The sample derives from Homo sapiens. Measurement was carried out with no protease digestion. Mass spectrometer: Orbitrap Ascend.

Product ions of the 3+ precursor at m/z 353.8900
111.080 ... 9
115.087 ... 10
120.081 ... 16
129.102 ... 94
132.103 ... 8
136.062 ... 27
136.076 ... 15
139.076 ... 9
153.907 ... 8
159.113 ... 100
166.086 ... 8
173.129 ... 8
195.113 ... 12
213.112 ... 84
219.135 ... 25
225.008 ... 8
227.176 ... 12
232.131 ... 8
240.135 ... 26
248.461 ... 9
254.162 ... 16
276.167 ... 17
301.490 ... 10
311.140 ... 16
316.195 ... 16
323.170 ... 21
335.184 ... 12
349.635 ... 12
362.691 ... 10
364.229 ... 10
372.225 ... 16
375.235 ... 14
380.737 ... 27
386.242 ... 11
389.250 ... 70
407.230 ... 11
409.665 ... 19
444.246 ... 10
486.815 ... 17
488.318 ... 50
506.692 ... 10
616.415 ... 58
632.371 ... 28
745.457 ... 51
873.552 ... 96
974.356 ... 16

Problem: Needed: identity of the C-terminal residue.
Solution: L/I, leucine or isoleucine.

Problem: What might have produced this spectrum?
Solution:
#1 SVKEKVTRI (99%)

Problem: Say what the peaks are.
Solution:
- 132.103: y1
- 159.113: a2
- 364.229: y6-H2O^2
- 372.225: y3-NH3
- 386.242: int. KEK
- 389.250: y3
- 444.246: b4
- 486.815: y8^2
- 488.318: y4
- 616.415: y5
- 745.457: y6
- 873.552: y7

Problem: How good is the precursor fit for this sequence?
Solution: Calc. m/z 353.8889, error +3.2 ppm.

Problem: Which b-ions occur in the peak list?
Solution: b4.

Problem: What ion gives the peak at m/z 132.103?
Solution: For m/z 132.103, the assignment is y1: the last residue (I), charge 1+.

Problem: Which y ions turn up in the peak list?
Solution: y1, y3, y4, y5, y6, y7 and y8.